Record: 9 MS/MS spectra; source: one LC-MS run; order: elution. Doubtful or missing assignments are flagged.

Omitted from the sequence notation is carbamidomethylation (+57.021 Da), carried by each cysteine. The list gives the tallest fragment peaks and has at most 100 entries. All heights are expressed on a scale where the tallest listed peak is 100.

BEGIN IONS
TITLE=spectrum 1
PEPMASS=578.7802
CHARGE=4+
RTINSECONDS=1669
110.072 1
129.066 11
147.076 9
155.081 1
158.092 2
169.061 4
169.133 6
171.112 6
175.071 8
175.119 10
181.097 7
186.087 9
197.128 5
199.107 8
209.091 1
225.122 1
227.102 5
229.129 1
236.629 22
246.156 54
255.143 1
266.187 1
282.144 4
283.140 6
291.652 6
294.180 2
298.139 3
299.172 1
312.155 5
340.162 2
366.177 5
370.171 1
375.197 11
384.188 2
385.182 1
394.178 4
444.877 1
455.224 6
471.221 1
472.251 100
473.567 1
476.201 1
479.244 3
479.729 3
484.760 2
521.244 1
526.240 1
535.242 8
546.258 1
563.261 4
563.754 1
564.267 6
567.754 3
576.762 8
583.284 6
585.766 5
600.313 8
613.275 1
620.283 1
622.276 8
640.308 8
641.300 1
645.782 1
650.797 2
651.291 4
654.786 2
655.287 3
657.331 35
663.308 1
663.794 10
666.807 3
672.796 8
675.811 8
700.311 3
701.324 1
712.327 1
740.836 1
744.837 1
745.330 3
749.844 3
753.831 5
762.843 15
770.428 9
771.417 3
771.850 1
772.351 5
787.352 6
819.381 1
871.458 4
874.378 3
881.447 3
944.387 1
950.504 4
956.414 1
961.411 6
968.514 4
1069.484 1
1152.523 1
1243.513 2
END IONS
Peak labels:
110.07 imm. H
147.08 a2
155.08 internal PG
158.09 y1-NH3
169.13 internal PV-CO
171.11 internal LG
175.07 b2
175.12 y1
181.10 internal TP-H2O
186.09 internal GQ
197.13 internal PV
199.11 internal TP
209.09 internal PE-H2O
227.10 internal PE
229.13 y2-NH3
236.63 y4^2
246.16 y2
283.14 internal PGQ
291.65 y5-H2O^2
298.14 internal PEA
299.17 internal LGQ
312.16 internal PVN(+0.98)
370.17 internal SPGQ
375.20 y3
384.19 internal PGQT
455.22 y4-NH3
472.25 y4
476.20 internal NHHS
484.76 y9^2
563.26 internal PVN(+0.98)NH
583.28 y5-NH3
600.31 y5
613.28 b12-H2O^2
622.28 b12^2
640.31 y6-NH3
657.33 y6
663.79 b13-H2O^2
672.80 b13^2
700.31 internal PVN(+0.98)NHH
762.84 b15-H2O^2
771.85 b15^2
819.38 b16-H2O^2
871.46 y8
874.38 b8
944.39 b9-NH3
950.50 y9-H2O
961.41 b9
968.51 y9
Putative peptide: SSPVN(+0.98)NHHSPGQTPTLGQPEAR, weak, 50% / SSPVNN(+0.98)HHSPGQTPTLGQPEAR, weak, 50%

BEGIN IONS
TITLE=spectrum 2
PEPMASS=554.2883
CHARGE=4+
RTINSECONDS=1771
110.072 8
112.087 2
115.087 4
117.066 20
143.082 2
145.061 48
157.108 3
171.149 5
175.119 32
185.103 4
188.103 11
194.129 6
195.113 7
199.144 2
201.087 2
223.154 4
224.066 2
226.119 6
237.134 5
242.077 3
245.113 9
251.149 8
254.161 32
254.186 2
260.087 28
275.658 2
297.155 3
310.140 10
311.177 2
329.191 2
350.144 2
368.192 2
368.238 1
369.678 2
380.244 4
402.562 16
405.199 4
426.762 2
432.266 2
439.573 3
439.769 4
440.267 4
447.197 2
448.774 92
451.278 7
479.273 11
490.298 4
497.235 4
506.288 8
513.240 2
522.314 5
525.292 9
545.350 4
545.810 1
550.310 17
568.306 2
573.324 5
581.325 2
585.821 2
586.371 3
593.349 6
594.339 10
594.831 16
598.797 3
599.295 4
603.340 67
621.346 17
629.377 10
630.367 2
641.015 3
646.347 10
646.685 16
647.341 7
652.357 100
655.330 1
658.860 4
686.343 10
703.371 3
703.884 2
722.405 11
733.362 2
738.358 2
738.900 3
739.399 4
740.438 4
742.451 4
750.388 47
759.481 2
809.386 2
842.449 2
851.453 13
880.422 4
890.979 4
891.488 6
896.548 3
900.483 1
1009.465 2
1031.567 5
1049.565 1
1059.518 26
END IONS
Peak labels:
110.07 imm. H
112.09 imm. R-NH3
115.09 internal AA-CO
117.07 a2
143.08 internal AA
145.06 b2
157.11 y1-H2O
175.12 y1
195.11 internal PP
201.09 internal AE
223.15 internal HL-CO
226.12 internal PQ
242.08 b3-H2O
251.15 internal HL
254.16 internal PR
260.09 b3
297.16 internal PQA
310.14 internal PPD
350.14 internal PDH
368.19 internal PQAA
369.68 b7^2
380.24 y6^2
402.56 y10^3
405.20 b8^2
432.27 y3
439.77 y7-H2O^2
440.27 y7-H2O^2 M+1
447.20 internal PPDH
448.77 y7^2
479.27 internal PRPQ
497.24 internal PQAAE
506.29 y8^2
513.24 b5
545.35 y4
545.81 y9-H2O^2
550.31 internal PRPQA
594.34 y10-H2O^2
594.83 y10-NH3^2
603.34 y10^2
621.35 internal PRPQAA
629.38 y5-NH3
652.36 y17^3
658.86 y11-H2O^2
703.37 y12^2
738.36 b7
738.90 y13^2
739.40 y13^2 M+1
742.45 y6-NH3
759.48 y6
809.39 b8
842.45 y15-H2O^2
851.45 y15^2
880.42 b9
896.55 y7
1009.47 b10
Putative peptide: SGDPRPQAAEPPDHLTITRR, very strong, 99%
Mods: none

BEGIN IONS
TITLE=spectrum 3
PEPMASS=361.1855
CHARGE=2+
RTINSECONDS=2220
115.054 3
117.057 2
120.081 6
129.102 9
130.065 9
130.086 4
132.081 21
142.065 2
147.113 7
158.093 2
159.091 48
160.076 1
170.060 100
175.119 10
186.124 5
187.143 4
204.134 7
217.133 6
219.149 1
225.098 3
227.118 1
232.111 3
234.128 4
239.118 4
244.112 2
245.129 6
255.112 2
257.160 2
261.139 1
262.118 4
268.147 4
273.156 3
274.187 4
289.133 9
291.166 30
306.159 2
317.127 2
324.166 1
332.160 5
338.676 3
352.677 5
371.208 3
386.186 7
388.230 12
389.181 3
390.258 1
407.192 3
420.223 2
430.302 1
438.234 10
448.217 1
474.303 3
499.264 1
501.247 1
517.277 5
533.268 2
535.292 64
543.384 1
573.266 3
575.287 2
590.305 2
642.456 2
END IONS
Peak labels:
120.08 imm. F
129.10 y1-H2O
130.09 y1-NH3
147.11 y1
159.09 imm. W
186.12 y2-H2O
204.13 y2
217.13 internal PF-CO
245.13 internal PF
268.15 y5^2
273.16 y3-H2O
291.17 y3
332.16 internal PFS
352.68 precursor-NH3^2
389.18 internal PFSG
420.22 y4-H2O
438.23 y4
517.28 y5-H2O
535.29 y5
Putative peptide: WPFSGK, very strong, 99%
Mods: none | Organism: Homo sapiens

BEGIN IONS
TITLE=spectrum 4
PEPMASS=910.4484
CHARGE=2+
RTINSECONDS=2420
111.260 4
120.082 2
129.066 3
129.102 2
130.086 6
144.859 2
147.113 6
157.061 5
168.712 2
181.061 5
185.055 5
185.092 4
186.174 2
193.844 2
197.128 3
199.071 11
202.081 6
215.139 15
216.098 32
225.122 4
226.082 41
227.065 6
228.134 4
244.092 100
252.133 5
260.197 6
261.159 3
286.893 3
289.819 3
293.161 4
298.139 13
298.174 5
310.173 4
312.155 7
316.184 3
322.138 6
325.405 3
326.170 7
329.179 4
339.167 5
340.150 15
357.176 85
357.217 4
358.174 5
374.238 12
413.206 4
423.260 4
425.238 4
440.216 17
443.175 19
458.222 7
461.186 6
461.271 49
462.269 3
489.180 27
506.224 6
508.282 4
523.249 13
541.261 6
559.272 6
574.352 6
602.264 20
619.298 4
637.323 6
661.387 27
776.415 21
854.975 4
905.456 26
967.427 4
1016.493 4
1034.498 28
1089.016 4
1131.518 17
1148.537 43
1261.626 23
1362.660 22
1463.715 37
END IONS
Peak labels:
129.10 y1-H2O
130.09 y1-NH3
147.11 y1
197.13 internal IT-H2O
202.08 internal SN
215.14 internal IT
216.10 a2
226.08 b2-H2O
227.07 b2-NH3
228.13 internal LN
244.09 b2
260.20 y2
298.17 internal ITT-H2O
316.18 internal ITT
329.18 a3
339.17 b3-H2O
340.15 b3-NH3
357.18 b3
357.22 y3-NH3
374.24 y3
440.22 b4-H2O
458.22 b4
461.27 y4
541.26 b5-H2O
559.27 b5
574.35 y5
661.39 y6
776.42 y7
905.46 y8
1016.49 y9-H2O
1034.50 y9
1131.52 y10-NH3
1148.54 y10
1261.63 y11
1362.66 y12
1463.72 y13
Putative peptide: NEITTLNEEDSISNLK, very strong, 99%
Mods: none | Organism: Homo sapiens

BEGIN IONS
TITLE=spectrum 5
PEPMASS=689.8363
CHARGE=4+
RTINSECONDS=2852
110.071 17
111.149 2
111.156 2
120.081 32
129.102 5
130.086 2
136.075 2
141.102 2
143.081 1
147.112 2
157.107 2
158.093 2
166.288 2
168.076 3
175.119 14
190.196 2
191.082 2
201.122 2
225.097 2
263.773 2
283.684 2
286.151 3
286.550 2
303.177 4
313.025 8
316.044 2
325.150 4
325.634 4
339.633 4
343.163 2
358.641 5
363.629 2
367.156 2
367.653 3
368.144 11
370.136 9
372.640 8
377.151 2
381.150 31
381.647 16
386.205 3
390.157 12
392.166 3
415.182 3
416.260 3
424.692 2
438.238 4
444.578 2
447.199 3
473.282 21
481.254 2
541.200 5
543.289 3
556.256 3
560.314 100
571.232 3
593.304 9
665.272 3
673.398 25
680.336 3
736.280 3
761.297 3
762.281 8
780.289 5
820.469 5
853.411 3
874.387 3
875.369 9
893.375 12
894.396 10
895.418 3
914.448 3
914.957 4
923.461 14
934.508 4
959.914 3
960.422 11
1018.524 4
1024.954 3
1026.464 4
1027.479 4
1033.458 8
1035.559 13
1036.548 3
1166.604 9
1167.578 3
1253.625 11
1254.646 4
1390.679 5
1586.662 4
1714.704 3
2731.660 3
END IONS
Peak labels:
110.07 imm. H
120.08 imm. F
157.11 y1-H2O
158.09 a2
168.08 b2-H2O
175.12 y1
201.12 internal SL
225.10 internal HS
286.15 y2-NH3
303.18 y2
339.63 b7-H2O^2
343.16 internal PASS
370.14 b4-H2O
386.21 internal SGLQ
390.16 b8-H2O^2
416.26 y3
473.28 y4
541.20 b6-H2O
543.29 y5-NH3
560.31 y5
593.30 internal PASSLH
673.40 y6
780.29 b8-NH3
820.47 y7
893.38 b9-NH3
914.96 y17-NH3^2
923.46 y17^2
934.51 y8
959.91 b19-NH3^2
960.42 b19-NH3^2 M+1
1018.52 y9-NH3
1033.46 b20-NH3^2
1035.56 y9
1166.60 y10
1253.63 y11
1390.68 y12
Putative peptide: QGSDGNHTIPASSLHSMTNFISGLQR at M+1, strong, 90%
Mods: none | Organism: Homo sapiens

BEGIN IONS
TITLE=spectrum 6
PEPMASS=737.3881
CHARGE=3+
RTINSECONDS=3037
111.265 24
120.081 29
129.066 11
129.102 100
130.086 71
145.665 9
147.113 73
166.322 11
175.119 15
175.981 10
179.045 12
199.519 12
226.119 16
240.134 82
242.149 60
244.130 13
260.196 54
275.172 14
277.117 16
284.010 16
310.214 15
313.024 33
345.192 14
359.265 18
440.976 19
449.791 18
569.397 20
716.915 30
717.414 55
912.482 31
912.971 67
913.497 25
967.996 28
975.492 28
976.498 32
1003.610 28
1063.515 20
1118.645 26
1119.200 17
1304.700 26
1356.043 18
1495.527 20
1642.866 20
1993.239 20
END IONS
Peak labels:
120.08 imm. F
129.10 y1-H2O
130.09 y1-NH3
147.11 y1
240.13 b3-H2O
242.15 internal LQ
244.13 internal DK
260.20 y2
277.12 internal FE
310.21 internal PIV
359.27 y3
569.40 y5
716.92 y11^2
717.41 y11^2 M+1
912.48 y14^2
968.00 y15-NH3^2
975.49 b16^2
976.50 y15^2
1003.61 y8
1118.65 y9
1304.70 y10
Putative peptide: GSLQFEDKWDFMRPIVLK at M+1, strong, 90%
Mods: none | Organism: Homo sapiens

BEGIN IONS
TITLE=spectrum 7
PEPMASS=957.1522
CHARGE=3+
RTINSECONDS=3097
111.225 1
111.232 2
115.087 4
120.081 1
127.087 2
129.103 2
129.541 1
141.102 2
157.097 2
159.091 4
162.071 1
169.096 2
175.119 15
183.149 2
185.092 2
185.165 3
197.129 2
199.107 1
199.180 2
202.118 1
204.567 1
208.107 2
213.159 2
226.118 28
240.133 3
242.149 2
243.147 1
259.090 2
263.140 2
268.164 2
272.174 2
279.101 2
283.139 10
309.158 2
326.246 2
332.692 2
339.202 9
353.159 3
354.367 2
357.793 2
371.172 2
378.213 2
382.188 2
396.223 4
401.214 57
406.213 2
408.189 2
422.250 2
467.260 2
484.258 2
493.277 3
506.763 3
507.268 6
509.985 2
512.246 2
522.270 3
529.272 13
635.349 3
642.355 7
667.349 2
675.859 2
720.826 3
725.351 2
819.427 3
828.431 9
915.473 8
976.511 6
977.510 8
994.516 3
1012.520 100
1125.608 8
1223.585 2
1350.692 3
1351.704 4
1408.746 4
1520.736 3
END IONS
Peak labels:
141.10 internal PA-CO
157.10 internal SP-CO
159.09 imm. W
169.10 internal PA
175.12 y1
185.09 internal SP
226.12 internal PQ
240.13 internal PAA
242.15 internal QL
259.09 internal EE
268.16 internal PLG
283.14 internal GPQ
339.20 internal PQL
353.16 internal PSW-H2O
371.17 internal PSW
396.22 internal GPQL
401.21 y3
467.26 internal PAGLGA
484.26 internal LPSW
493.28 internal PLGPAG
506.76 y8^2
512.25 y4-NH3
529.27 y4
642.36 y5
675.86 y11^2
819.43 b10-H2O
828.43 y6
915.47 y7
994.52 y8-H2O
1012.52 y8
1125.61 y9
1223.59 b14
Putative peptide: GSSPLGPAGLGAEEPAAGPQLPSWLQPER, strong, 90%
Mods: none | Organism: Homo sapiens

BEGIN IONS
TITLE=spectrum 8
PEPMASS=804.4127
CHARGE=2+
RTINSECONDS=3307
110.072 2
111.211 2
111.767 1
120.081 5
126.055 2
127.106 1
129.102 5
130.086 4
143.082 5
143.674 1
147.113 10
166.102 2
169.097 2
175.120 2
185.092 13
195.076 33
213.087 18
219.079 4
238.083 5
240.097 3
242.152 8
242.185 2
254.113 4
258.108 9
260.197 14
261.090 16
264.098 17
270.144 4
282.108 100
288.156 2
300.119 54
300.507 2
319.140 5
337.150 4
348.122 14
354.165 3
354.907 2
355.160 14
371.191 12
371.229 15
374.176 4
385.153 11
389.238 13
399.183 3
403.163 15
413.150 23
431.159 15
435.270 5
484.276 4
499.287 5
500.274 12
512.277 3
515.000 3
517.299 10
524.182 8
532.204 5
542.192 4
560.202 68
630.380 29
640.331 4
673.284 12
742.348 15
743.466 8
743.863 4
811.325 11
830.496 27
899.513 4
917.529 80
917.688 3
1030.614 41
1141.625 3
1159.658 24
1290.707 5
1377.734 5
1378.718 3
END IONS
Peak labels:
129.10 y1-H2O
130.09 y1-NH3
147.11 y1
213.09 b2-H2O
219.08 internal SM
240.10 internal QE-H2O
242.15 internal LQ
242.19 y2-H2O
258.11 internal QE
260.20 y2
261.09 internal ME
270.14 internal ISS-H2O
288.16 internal ISS
300.12 b3-H2O
348.12 internal SME
371.19 internal LQE
371.23 y3-H2O
374.18 internal MEI
389.24 y3
431.16 b4-H2O
484.28 internal ILQE
499.29 y4-H2O
500.27 y4-NH3
517.30 y4
560.20 b5-H2O
630.38 y5
673.28 b6-H2O
743.47 y6
830.50 y7
899.51 y8-H2O
917.53 y8
1030.61 y9
1159.66 y10
1290.71 y11
1377.73 y12
Putative peptide: (+42.01)-TSSMEISSILQELK, very strong, 99%
Mods: acetylation on the N-terminus

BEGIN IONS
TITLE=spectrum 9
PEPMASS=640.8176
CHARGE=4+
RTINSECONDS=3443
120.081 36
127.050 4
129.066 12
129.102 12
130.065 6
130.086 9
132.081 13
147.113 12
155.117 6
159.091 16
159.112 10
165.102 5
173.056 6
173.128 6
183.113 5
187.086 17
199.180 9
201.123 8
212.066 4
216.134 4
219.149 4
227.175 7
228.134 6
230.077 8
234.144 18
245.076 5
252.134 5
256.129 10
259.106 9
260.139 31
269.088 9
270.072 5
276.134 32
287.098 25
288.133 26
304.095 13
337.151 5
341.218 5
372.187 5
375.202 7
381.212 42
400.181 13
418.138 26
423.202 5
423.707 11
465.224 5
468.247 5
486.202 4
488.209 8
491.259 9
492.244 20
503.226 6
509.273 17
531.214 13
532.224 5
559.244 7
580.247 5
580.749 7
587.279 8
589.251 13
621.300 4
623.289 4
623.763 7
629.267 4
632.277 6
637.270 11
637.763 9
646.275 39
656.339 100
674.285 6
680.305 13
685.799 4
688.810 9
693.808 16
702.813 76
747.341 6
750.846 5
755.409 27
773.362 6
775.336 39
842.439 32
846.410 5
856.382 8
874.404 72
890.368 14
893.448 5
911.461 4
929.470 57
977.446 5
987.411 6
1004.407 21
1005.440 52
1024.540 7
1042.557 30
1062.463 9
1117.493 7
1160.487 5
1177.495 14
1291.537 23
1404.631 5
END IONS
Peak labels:
120.08 imm. F
129.10 y1-H2O
130.09 y1-NH3
147.11 y1
159.09 imm. W
173.06 internal GD
173.13 internal LS-CO
183.11 internal LS-H2O
199.18 internal LL-CO
201.12 internal LS
216.13 y2-H2O
227.18 internal LL
228.13 internal NL
230.08 internal DN
234.14 y2
245.08 internal DE
260.14 a2
276.13 internal FQ
287.10 internal GDN
288.13 b2
304.10 internal MGD
341.22 internal NLL
375.20 internal VFQ
381.21 y3
400.18 internal GDNL
418.14 internal MGDN
423.20 internal FQF
488.21 internal SRDE
491.26 y4-H2O
492.24 y4-NH3
503.23 b8^2
509.27 y4
580.25 b10-H2O^2
580.75 b10-H2O^2 M+1
589.25 b10^2
629.27 b5-NH3
637.27 b11-H2O^2
637.76 b11-NH3^2
646.28 b11^2
656.34 y5
693.81 b12-H2O^2
702.81 b12^2
747.34 a6
750.85 b13-NH3^2
755.41 y6
775.34 b6
842.44 y7
846.41 a7
874.40 b7
911.46 y8-H2O
929.47 y8
977.45 a8
1005.44 b8
1024.54 y9-H2O
1042.56 y9
1062.46 b9
1177.50 b10
1291.54 b11
1404.63 b12
Putative peptide: TWSRDEVMGDNLLLSSVFQFSK at M+1, strong, 90%
Mods: none

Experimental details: Material from Homo sapiens was analysed. Enzymatic digestion was performed using trypsin. Frag. method: HCD.